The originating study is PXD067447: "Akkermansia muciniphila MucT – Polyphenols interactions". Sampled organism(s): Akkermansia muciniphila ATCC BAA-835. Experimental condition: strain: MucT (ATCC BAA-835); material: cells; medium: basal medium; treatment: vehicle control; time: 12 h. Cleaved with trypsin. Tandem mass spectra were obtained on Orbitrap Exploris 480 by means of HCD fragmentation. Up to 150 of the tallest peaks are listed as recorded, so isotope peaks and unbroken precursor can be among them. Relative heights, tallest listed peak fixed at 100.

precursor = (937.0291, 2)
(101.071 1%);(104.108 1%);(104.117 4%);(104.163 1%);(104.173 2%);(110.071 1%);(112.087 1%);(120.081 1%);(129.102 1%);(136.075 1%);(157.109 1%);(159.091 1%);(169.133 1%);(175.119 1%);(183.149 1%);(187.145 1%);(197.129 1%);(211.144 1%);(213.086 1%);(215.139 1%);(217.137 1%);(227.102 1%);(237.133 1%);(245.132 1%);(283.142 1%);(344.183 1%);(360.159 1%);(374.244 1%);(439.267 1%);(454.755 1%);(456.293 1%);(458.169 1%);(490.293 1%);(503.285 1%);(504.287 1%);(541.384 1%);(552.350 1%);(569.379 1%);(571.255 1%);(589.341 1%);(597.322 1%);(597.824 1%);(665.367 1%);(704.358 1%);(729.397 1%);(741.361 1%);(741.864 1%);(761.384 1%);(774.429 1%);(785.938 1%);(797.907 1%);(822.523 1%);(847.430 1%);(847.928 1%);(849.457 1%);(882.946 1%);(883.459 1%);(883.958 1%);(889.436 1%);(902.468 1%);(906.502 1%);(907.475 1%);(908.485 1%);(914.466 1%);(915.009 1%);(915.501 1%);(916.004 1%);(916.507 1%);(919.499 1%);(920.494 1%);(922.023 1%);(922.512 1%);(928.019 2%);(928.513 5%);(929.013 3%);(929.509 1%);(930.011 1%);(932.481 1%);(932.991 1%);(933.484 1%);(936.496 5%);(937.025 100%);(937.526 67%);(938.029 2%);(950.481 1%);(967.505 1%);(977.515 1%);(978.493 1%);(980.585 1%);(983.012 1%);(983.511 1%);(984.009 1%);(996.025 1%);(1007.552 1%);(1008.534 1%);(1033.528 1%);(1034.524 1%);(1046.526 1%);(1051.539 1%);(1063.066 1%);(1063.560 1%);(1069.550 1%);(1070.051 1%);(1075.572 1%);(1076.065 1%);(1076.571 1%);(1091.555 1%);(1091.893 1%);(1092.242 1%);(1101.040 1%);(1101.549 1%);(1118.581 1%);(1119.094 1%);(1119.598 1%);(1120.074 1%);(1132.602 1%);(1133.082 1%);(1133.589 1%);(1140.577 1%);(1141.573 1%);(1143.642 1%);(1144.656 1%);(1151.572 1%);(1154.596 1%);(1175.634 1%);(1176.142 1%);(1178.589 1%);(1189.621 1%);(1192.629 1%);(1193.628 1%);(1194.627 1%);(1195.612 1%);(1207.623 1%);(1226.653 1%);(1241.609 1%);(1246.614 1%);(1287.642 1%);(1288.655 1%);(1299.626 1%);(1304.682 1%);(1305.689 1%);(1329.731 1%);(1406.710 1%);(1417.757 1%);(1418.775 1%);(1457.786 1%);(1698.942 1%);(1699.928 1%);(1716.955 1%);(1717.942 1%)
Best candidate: RLSVLPGVTGYWQIAGR
Confidence: 99%
Modified residues: none
Chemical formula: C86H137N25O22
Calculated mass: 1872.0370 Da
Precursor mass error: +3.5 ppm
Intensity explained: 82%
Cleavages seen: 12 of 16
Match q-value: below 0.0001
Taxon: Akkermansia muciniphila
Measured neutral mass: 1872.044 Da
Order taken from the database: L2-V4, G7-V8, A15-G16
Peaks accounted for: 101.071 (Imm-Q) | 112.087 (Imm-R-NH3) | 136.075 (Imm-Y) | 157.109 (y1-H2O) | 159.091 (Imm-W) | 175.119 (y1) | 439.267 (b4-NH3) | 456.293 (b4) | 541.384 (a5) | 552.350 (b5-NH3) | 569.379 (b5) | 665.367 (b12(2+)) | 729.397 (b13(2+)) | 785.938 (b14(2+)) | 822.523 (b8) | 928.019 (parent-H2O(2+)) | 928.513 (parent-NH3(2+)) | 929.013 (parent-NH3(2+) iso1) | 929.509 (parent-NH3(2+) iso2) | 930.011 (parent-NH3(2+) iso3) | 937.025 (parent(2+)) | 937.526 (parent(2+) iso1) | 938.029 (parent(2+) iso2) | 950.481 (y8) | 980.585 (b10) | 1033.528 (y9-H2O) | 1034.524 (y9-NH3) | 1051.539 (y9) | 1132.602 (y10-H2O) | 1143.642 (b11) | 1189.621 (y11-H2O) | 1207.623 (y11) | 1287.642 (y12-NH3) | 1288.655 (y12-NH3 iso1) | 1304.682 (y12) | 1305.689 (y12 iso1) | 1329.731 (b12) | 1417.757 (y13) | 1457.786 (b13) | 1698.942 (b16) | 1716.955 (y16)